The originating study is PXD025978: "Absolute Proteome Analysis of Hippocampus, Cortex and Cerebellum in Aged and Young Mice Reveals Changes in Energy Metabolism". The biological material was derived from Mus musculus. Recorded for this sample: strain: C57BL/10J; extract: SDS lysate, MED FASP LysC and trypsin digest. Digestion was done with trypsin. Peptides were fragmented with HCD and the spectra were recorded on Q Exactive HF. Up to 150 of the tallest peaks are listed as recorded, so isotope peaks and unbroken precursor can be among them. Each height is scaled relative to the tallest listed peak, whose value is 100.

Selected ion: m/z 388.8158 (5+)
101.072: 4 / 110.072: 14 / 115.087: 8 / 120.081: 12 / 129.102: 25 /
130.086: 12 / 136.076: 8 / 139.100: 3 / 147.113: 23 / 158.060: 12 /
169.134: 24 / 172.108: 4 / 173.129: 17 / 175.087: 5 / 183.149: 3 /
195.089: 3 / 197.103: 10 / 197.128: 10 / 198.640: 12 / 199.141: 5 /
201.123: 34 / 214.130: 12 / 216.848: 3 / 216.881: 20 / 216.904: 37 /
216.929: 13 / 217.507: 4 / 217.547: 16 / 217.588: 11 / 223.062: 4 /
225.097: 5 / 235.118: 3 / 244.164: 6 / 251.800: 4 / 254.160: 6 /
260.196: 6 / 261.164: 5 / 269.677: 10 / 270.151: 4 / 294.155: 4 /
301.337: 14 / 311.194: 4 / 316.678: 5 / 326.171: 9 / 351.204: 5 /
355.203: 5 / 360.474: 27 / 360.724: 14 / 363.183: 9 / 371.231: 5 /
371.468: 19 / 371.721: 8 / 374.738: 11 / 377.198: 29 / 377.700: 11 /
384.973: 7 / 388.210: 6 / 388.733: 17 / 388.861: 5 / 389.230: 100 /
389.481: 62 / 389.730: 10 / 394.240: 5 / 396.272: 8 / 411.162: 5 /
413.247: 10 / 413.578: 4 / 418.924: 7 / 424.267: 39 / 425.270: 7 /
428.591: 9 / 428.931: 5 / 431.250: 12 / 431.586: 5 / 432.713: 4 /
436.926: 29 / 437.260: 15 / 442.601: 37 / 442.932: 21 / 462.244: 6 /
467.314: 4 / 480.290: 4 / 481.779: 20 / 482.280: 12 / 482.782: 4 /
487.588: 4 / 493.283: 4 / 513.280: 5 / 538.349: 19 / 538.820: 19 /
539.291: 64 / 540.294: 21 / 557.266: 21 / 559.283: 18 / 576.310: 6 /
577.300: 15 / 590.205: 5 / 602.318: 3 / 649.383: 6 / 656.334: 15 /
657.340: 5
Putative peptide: GRPLDPRLGPQPVGHSEK
Conf.: secure
Bond coverage: 9 of 17; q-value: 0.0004; From protein: Jouberin (Ahi1, Q8K3E5); Protein positions: 999-1016; Observed mass: 1939.043 Da; Order not shown by the fragments: G1-R2, P3-L4, P6-G9, P10-Q11, G14-H15, S16-E17
Interpreted peaks: 539.29 b5; 424.27 b4; 377.20 y7++; 129.10 y1-H2O; 147.11 y1; 540.29 b5 M+1; 557.27 y5; 481.78 b9++; 656.33 y6; 110.07 immonium H; 482.28 b9++ M+1; 130.09 y1-NH3; 214.13 b2; 377.70 y7++ M+1; 197.10 b2-NH3; 363.18 y3; 326.17 internal PLD; 396.27 a4; 425.27 b4 M+1; 576.31 y16+++; 657.34 y6 M+1; 411.16 internal GHSE; 432.71 y8-NH3++; 294.16 b3-NH3; 251.80 y7+++; 270.15 b5++; 482.78 b9++ M+2; 101.07 immonium Q